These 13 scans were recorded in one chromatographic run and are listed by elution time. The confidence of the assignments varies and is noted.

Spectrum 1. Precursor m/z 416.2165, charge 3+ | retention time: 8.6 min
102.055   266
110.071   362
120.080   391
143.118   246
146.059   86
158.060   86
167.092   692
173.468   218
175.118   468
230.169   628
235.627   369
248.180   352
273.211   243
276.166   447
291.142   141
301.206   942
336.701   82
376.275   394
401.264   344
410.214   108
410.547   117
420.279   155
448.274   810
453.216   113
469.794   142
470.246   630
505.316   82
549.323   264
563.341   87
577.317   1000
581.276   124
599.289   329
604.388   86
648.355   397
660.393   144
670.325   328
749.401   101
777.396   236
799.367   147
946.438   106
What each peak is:
577.317  b3
301.206  b1
448.274  b2
470.246  y3
230.169  tag ion
175.118  y1
276.166  y2
648.355  b4
120.080  immonium F
235.627  y3 2+
110.071  immonium H
599.289  y4
670.325  y5
102.055  immonium E
549.323  a3
273.211  a1
777.396  b5
420.279  a2
799.367  y6
291.142  y4-H2O 2+
581.276  y4-H2O
410.547  prec-H2O 3+ 13C
453.216  y3-NH3
410.214  prec-H2O 3+
946.438  y7
749.401  a5
Peptide: [TMT6plex]-AFEAEH[Carbamidomethyl]TR, 90%
Protein's organism: Chaetomium thermophilum
Measured neutral mass: 1245.628 Da
Order not shown by the fragments: none

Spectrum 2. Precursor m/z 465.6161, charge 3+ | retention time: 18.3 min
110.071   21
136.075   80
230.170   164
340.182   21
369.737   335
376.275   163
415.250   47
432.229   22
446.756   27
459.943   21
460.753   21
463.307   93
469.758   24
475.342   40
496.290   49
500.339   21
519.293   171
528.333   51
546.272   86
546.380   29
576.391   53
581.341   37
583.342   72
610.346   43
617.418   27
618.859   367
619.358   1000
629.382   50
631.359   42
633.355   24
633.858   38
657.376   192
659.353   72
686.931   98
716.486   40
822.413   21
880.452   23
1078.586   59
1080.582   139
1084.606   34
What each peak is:
230.170  tag ion
376.275  y1
528.333  b3
415.250  b2
475.342  y2
716.486  y5
546.380  y3
617.418  y4
500.339  a3
459.943  prec-NH3 3+
Peptide: [TMT6plex]-GQLEVAAVK[TMT6plex] plus a sodium ion in place of a proton (+21.982 Da), site not determined, 40%
Measured neutral mass: 1393.826 Da

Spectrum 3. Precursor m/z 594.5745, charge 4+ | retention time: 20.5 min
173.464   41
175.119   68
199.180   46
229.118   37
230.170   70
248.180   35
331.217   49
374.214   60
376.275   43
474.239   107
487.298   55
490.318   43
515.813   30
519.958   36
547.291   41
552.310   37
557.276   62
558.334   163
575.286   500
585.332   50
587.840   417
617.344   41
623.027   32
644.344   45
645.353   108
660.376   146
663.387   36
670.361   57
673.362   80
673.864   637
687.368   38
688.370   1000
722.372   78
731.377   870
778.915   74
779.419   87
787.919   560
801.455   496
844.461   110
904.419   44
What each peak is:
688.370  b4
731.377  y12 2+
673.864  y11 2+
787.919  y13 2+
575.286  b3
801.455  b5
587.840  y9 2+
558.334  y5
660.376  a4
844.461  y14 2+
645.353  y10 2+
474.239  b2
779.419  y13-H2O 2+ 13C
673.362  y6
722.372  y12-H2O 2+
778.915  y13-H2O 2+
230.170  tag ion
175.119  y1
557.276  b3-H2O
374.214  y3
670.361  b4-H2O
487.298  y4
331.217  a1
547.291  a3
617.344  internal DGSK[TMT6plex]
229.118  internal LN[Deamidated]
515.813  y7 2+
Peptide: [TMT6plex]-EDTIILN[Deamidated]GDGSK[TMT6plex]DAIAQR, 99%
Protein's organism: Chaetomium thermophilum
Measured neutral mass: 2374.269 Da
Order not shown by the fragments: E1-D2, G10-S11, A16-Q17

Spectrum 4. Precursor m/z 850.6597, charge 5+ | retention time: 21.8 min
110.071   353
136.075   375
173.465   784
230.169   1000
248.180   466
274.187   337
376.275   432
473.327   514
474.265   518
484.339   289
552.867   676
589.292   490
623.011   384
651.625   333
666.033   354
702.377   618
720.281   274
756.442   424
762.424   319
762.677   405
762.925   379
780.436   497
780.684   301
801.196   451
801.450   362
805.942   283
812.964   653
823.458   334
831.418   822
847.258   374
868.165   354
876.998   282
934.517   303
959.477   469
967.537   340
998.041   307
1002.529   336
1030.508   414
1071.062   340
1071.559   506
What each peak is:
230.169  tag ion
831.418  y7
552.867  b6 2+
812.964  b10 2+
702.377  y6
474.265  y4
1071.559  y17 2+ 13C
589.292  y5
959.477  y8
1030.508  y9
623.011  b12 3+
136.075  immonium Y
868.165  b16 3+
110.071  immonium H
1071.062  y17 2+
274.187  y2
1002.529  y16 2+
998.041  b13 2+
484.339  b5 2+
876.998  b11 2+
Peptide: [TMT6plex]-K[TMT6plex]LGPLHYNQDQNQLHK[TMT6plex]PFAEATAQEIDAEVR via the M+1 peak, 98%
Protein's organism: Chaetomium thermophilum
Measured neutral mass: 4248.262 Da (M+1 peak)
Order not shown by the fragments: K1-L5, Y7-D10, P17-T22, A28-E29, V30-R31

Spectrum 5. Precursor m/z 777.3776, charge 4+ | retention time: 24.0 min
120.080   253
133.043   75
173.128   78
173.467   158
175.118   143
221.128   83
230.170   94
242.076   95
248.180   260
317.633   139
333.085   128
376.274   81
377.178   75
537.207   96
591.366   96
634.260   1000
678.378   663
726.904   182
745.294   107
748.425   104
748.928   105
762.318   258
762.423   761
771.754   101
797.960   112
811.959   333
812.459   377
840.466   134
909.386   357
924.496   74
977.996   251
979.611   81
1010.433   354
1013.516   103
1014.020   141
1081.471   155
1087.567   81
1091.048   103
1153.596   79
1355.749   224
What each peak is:
634.260  y5
762.423  b12 2+
678.378  b10 2+
812.459  b13 2+ 13C
909.386  y7
1010.433  y8
811.959  b13 2+
762.318  y6
120.080  immonium F
977.996  b16 2+
1355.749  b10
726.904  b11 2+
1081.471  y9
175.118  y1
1014.020  b17 2+ 13C
317.633  y5 2+
840.466  b14 2+
333.085  internal GC[Carbamidomethyl]D
745.294  y6-NH3
1091.048  b19-NH3 2+
1013.516  b17 2+
537.207  y4
230.170  tag ion
979.611  b7
377.178  y3
133.043  immonium C(cam)
Peptide: [TMT6plex]-SILVSIHNFDPAVGC[Carbamidomethyl]DAATFQPC[Carbamidomethyl]SDR, 99%
Protein's organism: Chaetomium thermophilum
Measured neutral mass: 3105.481 Da
Order not shown by the fragments: S1-H7, N8-D10, C15-D16, S24-D25

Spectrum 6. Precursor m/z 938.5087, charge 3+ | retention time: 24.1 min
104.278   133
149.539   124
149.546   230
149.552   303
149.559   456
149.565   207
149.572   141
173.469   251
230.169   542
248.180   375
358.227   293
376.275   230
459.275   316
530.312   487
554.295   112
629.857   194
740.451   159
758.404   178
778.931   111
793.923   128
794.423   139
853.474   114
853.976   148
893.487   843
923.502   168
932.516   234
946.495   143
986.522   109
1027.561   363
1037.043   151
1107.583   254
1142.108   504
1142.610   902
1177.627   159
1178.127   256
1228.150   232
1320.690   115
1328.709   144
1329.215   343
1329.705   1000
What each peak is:
1142.610  y19 2+ 13C
893.487  y14 2+
230.169  tag ion
1142.108  y19 2+
530.312  b3
1027.561  b8
459.275  b2
358.227  b1
1178.127  y20 2+ 13C
1107.583  y7
1228.150  y21 2+
376.275  y1
740.451  b5
1177.627  y20 2+
1037.043  y17 2+
853.976  b15 2+ 13C
853.474  b15 2+
554.295  y7 2+
778.931  y11 2+
986.522  y16 2+
Peptide: [TMT6plex]-QTAPITADGTAPVPRPPGWMYK[TMT6plex] via the M+1 peak, 90%
Protein's organism: Chaetomium thermophilum
Measured neutral mass: 2812.504 Da (M+1 peak)
Order not shown by the fragments: P4-I5, A7-D8, G9-A11, P12-R15, P16-Y21

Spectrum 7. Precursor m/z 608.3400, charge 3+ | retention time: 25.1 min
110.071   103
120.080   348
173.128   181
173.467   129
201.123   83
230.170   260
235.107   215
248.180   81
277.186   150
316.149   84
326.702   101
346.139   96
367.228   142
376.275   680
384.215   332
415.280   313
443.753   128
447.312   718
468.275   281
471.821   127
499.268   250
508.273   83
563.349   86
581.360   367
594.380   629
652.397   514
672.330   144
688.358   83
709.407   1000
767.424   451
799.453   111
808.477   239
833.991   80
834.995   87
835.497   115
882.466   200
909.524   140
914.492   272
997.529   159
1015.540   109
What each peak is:
709.407  y4
447.312  y2
376.275  y1
594.380  y3
652.397  b4
767.424  b5
581.360  b3
120.080  immonium F
384.215  b5 2+
468.275  b2
914.492  b6
230.170  tag ion
499.268  b7-H2O 2+
808.477  y5
173.128  internal TV-CO
997.529  b7-H2O
367.228  b1
909.524  y6
1015.540  b7
110.071  immonium H
326.702  b4 2+
563.349  b3-H2O
316.149  internal TVD
508.273  b7 2+
201.123  internal TV
Peptide: [TMT6plex]-HTIAN[Deamidated]FTVDFAK[TMT6plex], 99%
Protein's organism: Chaetomium thermophilum
Measured neutral mass: 1821.998 Da
Order not shown by the fragments: none

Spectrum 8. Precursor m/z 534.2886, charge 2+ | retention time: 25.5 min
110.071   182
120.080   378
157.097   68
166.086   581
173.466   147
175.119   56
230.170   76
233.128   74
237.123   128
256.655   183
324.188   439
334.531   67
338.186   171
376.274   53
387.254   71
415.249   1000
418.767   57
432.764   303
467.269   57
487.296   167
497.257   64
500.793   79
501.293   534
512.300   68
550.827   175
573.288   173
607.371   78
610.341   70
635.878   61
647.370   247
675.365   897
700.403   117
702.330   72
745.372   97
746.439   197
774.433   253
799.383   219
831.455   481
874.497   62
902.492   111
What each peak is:
415.249  b2
675.365  b4
166.086  y1
831.455  b6
120.080  immonium F
774.433  b5
647.370  a4
746.439  a5
237.123  y2
902.492  b7
230.170  tag ion
387.254  a2
512.300  b3
157.097  internal VG
874.497  a7
Peptide: [TMT6plex]-GQPYVGAF, 99%
Protein's organism: Chaetomium thermophilum
Measured neutral mass: 1066.563 Da
Order not shown by the fragments: G1-Q2

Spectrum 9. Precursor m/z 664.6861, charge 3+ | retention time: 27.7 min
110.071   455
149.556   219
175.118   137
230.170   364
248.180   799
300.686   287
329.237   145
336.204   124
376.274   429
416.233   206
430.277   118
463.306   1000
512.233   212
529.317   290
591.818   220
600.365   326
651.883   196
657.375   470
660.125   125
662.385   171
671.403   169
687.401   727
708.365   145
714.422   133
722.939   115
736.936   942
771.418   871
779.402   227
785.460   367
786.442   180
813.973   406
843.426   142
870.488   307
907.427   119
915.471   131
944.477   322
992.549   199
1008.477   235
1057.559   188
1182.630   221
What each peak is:
771.418  b5
657.375  b4
230.170  tag ion
944.477  y9-CH4SO
870.488  b6
529.317  b3
1008.477  y9
779.402  y14-H2O 2+
416.233  b2
1057.559  y10-CH4SO
843.426  y8-CH4SO
175.118  y1
907.427  y8
430.277  y4
Peptide: [TMT6plex]-ADLQNVLTNTM[Oxidation]DAALR via the M+1 peak, 99%
Protein's organism: Chaetomium thermophilum
Measured neutral mass: 1991.036 Da (M+1 peak)
Order not shown by the fragments: A1-D2, N9-D12, A13-L15

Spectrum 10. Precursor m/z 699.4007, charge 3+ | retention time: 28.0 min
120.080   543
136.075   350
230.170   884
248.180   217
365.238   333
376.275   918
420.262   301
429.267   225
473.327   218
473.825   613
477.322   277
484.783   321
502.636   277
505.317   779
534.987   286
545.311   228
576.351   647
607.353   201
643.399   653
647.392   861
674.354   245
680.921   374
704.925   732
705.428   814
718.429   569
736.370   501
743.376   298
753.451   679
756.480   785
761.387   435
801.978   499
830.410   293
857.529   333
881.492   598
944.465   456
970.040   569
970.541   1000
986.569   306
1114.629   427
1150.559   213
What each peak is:
376.275  y1
230.170  tag ion
647.392  y4
756.480  b6
505.317  y2
643.399  b5
576.351  y3
881.492  y6
718.429  y5
1114.629  b9
136.075  immonium Y
857.529  b7
986.569  b8
Peptide: [TMT6plex]-LGSGVLTEQVYAAAEK[TMT6plex] via the M+2 peak, 99%
Protein's organism: Chaetomium thermophilum
Measured neutral mass: 2095.180 Da (M+2 peak)
Order not shown by the fragments: L1-V5

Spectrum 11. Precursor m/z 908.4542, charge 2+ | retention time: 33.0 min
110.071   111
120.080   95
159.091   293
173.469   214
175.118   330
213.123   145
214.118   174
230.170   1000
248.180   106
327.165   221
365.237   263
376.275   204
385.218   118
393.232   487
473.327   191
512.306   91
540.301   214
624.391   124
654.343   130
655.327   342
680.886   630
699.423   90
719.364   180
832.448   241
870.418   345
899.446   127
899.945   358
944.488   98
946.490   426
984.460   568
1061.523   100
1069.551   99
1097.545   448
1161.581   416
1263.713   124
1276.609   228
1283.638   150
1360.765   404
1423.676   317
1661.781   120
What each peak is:
230.170  tag ion
984.460  b6
393.232  b1
1097.545  b7
946.490  y7
899.945  prec-NH3 2+
870.418  b5
175.118  y1
1423.676  y11
159.091  immonium W
365.237  a1
832.448  y6
1276.609  y10
540.301  b2
719.364  y5
654.343  b3
899.446  prec-H2O 2+
385.218  y3-NH3
1061.523  y8
1069.551  a7
120.080  immonium F
512.306  a2
Peptide: [TMT6plex]-YFNTN[Deamidated]NIWMNLR, 70% / [TMT6plex]-YFN[Deamidated]TNNIWMNLR, 30%
The site of the modification is ambiguous.
Protein's organism: Chaetomium thermophilum
Measured neutral mass: 1814.894 Da

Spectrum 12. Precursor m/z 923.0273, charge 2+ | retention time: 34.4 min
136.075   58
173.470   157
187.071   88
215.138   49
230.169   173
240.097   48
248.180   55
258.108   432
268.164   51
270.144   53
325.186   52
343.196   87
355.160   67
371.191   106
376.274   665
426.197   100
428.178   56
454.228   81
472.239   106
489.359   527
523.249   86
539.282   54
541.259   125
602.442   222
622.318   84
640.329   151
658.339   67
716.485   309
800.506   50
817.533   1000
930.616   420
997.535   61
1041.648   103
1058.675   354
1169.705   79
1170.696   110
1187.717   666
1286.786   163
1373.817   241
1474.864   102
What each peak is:
817.533  y5
1187.717  y8
376.274  y1
489.359  y2
258.108  b3
930.616  y6
1058.675  y7
716.485  y4
1373.817  y10
602.442  y3
230.169  tag ion
1286.786  y9
640.329  b7-H2O
541.259  b6-H2O
1170.696  y8-NH3
472.239  b5
371.191  b4
1041.648  y7-NH3
1474.864  y11
187.071  b2
343.196  a4
454.228  b5-H2O
1169.705  y8-H2O
658.339  b7
800.506  y5-NH3
215.138  internal LT
240.097  b3-H2O
Peptide: ADALTSVEQITNLLK[TMT6plex], 99%
Protein's organism: Chaetomium thermophilum
Measured neutral mass: 1844.040 Da
Order not shown by the fragments: A1-D2

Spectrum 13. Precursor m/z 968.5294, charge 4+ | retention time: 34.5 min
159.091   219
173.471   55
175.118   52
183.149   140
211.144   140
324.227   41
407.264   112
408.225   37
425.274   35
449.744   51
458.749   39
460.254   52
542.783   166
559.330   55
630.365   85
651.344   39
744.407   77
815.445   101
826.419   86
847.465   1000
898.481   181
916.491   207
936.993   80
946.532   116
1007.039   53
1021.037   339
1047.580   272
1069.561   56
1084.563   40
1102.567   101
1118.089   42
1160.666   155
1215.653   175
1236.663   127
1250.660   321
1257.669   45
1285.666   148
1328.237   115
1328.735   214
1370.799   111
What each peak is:
847.465  y7
1021.037  b16 2+
1250.660  b21 2+
1047.580  y9
159.091  immonium W
1328.735  y24 2+ 13C
916.491  b7
898.481  b7-H2O
1215.653  b9
1160.666  y10
183.149  internal LP-CO
211.144  internal LP
946.532  y8
1328.237  y24 2+
1370.799  y12
1102.567  b8
815.445  b6
630.365  b4
936.993  b14 2+
744.407  b5
1069.561  b17 2+
559.330  b3
175.118  y1
460.254  internal PAPPP
1118.089  b18 2+
324.227  internal PII
1084.563  b8-H2O
651.344  y5
425.274  internal PIIT
Peptide: [TMT6plex]-DTLANATWLPEQFRPAPPPPAPIITVPVSFLER via the M+1 peak, 99%
Protein's organism: Chaetomium thermophilum
Measured neutral mass: 3870.088 Da (M+1 peak)
Order not shown by the fragments: D1-L3, P10-R14, P15-A16, P19-A21, P22-I23, P27-V28, S29-E32

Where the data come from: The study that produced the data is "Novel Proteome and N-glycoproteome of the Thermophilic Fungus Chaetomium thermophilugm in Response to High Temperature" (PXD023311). The sample material stems from Thermochaetoides thermophila. Recorded for this sample: strain: CGMCC 3.17990; material: mycelium; medium: CCM medium; time: 3 days growth; temperature: 30, 50 and 55 °C mixed in one TMT set; fraction: 5. Peptides were generated by digestion with trypsin. The mass spectrometer used was Q Exactive Plus, with HCD as the fragmentation method.